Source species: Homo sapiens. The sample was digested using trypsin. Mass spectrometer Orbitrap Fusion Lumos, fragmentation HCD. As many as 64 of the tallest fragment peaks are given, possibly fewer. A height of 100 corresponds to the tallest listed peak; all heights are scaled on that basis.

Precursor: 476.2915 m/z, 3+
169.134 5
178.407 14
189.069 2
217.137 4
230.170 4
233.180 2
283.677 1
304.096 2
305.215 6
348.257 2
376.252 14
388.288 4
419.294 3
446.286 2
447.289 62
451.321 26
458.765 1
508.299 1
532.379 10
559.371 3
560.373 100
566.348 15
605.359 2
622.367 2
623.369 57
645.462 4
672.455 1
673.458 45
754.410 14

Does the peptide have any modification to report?
Yes, the peptide has a TMTpro tag on the N-terminus and a TMTpro tag on K8.

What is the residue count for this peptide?
8 residues long.

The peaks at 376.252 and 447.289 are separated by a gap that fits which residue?
The two peaks differ by 71.037; this matches alanine (A), residue mass 71.037.

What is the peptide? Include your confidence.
{"(tmtpro)-AAILMGDK(tmtpro)": "high"}

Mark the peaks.
189.069 = internal MG; 283.677 = y2++; 304.096 = internal MGD; 305.215 = tag ion; 348.257 = a1; 376.252 = b1; 419.294 = a2; 447.289 = b2; 451.321 = y1; 532.379 = a3; 560.373 = b3; 566.348 = y2; 605.359 = y3-H2O; 623.369 = y3; 645.462 = a4; 673.458 = b4; 754.410 = y4

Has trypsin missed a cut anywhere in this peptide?
The peptide contains none.